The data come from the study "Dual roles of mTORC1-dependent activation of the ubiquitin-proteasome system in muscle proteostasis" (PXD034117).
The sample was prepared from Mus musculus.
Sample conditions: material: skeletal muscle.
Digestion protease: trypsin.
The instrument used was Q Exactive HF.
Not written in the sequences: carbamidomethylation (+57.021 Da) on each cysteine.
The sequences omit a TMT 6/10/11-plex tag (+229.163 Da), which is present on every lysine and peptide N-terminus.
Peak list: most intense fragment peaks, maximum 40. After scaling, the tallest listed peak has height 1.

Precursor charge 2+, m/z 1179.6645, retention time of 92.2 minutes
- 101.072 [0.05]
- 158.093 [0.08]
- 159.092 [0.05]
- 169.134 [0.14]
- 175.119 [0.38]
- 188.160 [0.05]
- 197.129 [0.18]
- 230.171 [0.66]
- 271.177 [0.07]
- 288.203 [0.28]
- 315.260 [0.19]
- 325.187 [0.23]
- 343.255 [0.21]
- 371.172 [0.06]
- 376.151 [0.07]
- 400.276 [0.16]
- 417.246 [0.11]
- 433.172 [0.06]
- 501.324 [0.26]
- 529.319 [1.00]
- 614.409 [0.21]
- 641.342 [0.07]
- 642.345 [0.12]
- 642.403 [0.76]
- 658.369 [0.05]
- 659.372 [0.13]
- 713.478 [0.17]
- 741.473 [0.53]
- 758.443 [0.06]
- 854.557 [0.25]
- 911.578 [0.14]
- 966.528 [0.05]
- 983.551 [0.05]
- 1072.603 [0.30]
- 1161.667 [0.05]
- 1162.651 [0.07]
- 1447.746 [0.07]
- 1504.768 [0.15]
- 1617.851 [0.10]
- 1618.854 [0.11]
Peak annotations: y1+ = 175.12; y2+ = 288.20; y3+ = 417.25; y5+ = 659.37; y6+ = 758.44; y9+ = 1072.60; y12+ = 1447.75; y13+ = 1504.77; y14+ = 1617.85; b1+ = 343.26; b2+ = 400.28; b3+ = 529.32; b4+ = 642.40; b5+ = 741.47; b6+ = 854.56; b7+ = 911.58; y1-NH3+ = 158.09; y2-NH3+ = 271.18; y5-NH3+ = 642.35; a1+ = 315.26; a3+ = 501.32; a4+ = 614.41; a5+ = 713.48; int(PYD) = 376.15; int(GPYD) = 433.17; cleaved tag = 230.17; y14+ iso1 = 1618.85
Candidates: {"LGELVLGPYDNTVVLEELR": 0.99}
Mods: only the fixed ones
Chemical formula: C104[13C]4H177N24[15N]O33
Calculated mass: 2357.3045 Da
Bonds covered: 13 of 18
Source protein: Collagen alpha-1(XII) chain (Col12a1, Q60847)
Location: 1130-1148
Taxon: Mus musculus
Order taken from the database: P8-D10, N11-V13, L15-E16